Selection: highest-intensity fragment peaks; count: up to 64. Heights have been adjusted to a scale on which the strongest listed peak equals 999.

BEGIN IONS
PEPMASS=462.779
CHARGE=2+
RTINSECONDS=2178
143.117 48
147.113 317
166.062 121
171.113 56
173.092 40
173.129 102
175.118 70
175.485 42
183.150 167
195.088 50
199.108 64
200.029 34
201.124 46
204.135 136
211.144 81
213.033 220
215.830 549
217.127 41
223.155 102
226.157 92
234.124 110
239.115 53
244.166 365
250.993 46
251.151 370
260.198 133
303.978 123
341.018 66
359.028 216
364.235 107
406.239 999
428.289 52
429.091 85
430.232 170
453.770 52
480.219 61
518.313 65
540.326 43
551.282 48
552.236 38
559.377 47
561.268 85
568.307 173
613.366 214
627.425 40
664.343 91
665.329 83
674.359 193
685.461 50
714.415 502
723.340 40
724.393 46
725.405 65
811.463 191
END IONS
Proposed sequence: LPTGQALPK, probability 99%
Molecular formula: C42H73N11O12; Calculated monoisotopic mass: 923.5440 Da; Bonds covered: 7 of 8; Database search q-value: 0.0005; Protein match: Agrin (AGRN, A0A3Q1LTY7); Stretches of unproven order: G4-Q5
Ions assigned:
* 147.113 = y1
* 244.166 = y2
* 428.289 = y4
* 613.366 = y6
* 714.415 = y7
* 811.463 = y8
* 406.239 = y8++
* 211.144 = b2
* 568.307 = b6
* 226.157 = y2-H2O
* 551.282 = b6-NH3
* 183.150 = a2
* 453.770 = parent-H2O++
* 171.113 = int(PT-CO)
* 199.108 = int(PT)
Likely interfering peptide: LHLMPEGK (2+), giving y2 204.135, b2 251.151, b3 364.235, y4 430.232, y5 561.268, y6 674.359

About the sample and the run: This one is from Bos taurus. Sample details: material: hypothalamic arcuate nucleus. Digestion enzyme: trypsin. MS instrument: Q Exactive HF | fragmentation: HCD.